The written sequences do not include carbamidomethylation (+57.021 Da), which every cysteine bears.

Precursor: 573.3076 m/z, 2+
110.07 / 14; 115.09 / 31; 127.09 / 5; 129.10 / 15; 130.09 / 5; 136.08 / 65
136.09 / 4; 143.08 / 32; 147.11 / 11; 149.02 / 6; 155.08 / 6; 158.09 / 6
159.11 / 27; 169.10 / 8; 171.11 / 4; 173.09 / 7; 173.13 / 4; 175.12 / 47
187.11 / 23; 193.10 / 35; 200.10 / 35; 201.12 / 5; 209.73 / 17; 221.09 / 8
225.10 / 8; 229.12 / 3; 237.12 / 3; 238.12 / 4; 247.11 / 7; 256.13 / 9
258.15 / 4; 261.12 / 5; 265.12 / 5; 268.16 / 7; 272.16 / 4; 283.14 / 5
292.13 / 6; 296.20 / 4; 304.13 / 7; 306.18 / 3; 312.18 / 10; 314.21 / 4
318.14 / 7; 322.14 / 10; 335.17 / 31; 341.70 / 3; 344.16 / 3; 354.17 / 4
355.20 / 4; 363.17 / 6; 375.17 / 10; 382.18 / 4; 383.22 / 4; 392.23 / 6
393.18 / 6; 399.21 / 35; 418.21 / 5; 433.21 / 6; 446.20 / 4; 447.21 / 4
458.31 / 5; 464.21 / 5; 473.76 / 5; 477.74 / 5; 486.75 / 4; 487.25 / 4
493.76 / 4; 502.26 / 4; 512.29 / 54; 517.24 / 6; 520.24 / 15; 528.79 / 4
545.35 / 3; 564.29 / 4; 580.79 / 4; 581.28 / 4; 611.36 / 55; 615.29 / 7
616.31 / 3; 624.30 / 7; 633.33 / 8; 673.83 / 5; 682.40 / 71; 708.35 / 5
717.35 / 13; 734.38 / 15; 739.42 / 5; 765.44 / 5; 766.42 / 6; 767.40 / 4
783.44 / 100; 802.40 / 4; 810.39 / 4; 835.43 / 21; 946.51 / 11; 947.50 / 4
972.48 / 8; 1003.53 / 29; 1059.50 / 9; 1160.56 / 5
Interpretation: AAGYTAVISHR
Est. probability: 0.99
Other candidates: none in contention
PTMs: none; Formula: C50H80N16O15; Precursor mass error: +1.5 ppm; Intensity explained: 68%; Bond coverage: 9 of 10
Ions assigned:
immonium H 110.07
a2 115.09
immonium Y 136.08
b2 143.08
internal TA-H2O 155.08
y1-NH3 158.09
internal AV 171.11
internal TA 173.09
internal IS-CO 173.13
y1 175.12
internal GY-CO 193.10
b3 200.10
internal IS 201.12
internal GY 221.09
internal SH 225.10
internal YT-CO 237.12
internal YT-H2O 247.11
internal YT 265.12
internal AGY 292.13
internal GYT-H2O 304.13
y5^2 306.18
y2 312.18
internal GYT 322.14
a4 335.17
y6^2 341.70
b4 363.17
y3-NH3 382.18
y7-H2O^2 383.22
y7^2 392.23
internal AGYT 393.18
y3 399.21
b5-H2O 446.20
b5 464.21
y8^2 473.76
y9-NH3^2 493.76
y9^2 502.26
y4 512.29
b6-H2O 517.24
y10-H2O^2 528.79
y5 611.36
b7-H2O 616.31
y6 682.40
y7-H2O 765.44
y7-NH3 766.42
y7 783.44
y8 946.51
y9 1003.53

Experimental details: The digest was prepared with trypsin. Instrument used: Q Exactive HF-X.